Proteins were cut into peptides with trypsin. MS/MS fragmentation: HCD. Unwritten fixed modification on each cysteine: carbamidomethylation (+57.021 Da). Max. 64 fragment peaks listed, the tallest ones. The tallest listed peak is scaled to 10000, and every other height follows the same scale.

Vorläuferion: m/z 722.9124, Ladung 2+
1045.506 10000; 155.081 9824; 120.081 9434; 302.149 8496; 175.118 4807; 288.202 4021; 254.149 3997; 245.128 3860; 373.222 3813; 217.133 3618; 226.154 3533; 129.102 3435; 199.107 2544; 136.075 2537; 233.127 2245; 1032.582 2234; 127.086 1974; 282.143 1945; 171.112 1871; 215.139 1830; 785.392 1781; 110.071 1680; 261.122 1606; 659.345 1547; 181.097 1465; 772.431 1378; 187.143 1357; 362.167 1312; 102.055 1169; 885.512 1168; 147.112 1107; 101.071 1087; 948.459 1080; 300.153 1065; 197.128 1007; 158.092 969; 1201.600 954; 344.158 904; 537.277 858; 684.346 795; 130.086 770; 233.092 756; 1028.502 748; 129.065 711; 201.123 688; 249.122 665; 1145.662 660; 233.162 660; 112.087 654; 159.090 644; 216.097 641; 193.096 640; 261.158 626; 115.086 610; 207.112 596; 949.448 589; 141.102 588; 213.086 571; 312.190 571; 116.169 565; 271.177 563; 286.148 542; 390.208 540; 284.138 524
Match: TPTIFLLGAQDLR (high, 99%)
Elemental formula: C66H109N17O19; Matched intensity: 30%; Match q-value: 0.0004; Observed mass: 1443.810 Da
Fragment ions:
101.071  Q immonium
112.087  R-NH3 immonium
120.081  F immonium
158.092  y1-NH3
171.112  a2
175.118  y1
181.097  b2-H2O
199.107  b2
271.177  y2-NH3
282.143  b3-H2O
288.202  y2
300.153  b3
312.190  int. PTI
659.345  y6
772.431  y7
885.512  y8
1032.582  y9
1145.662  y10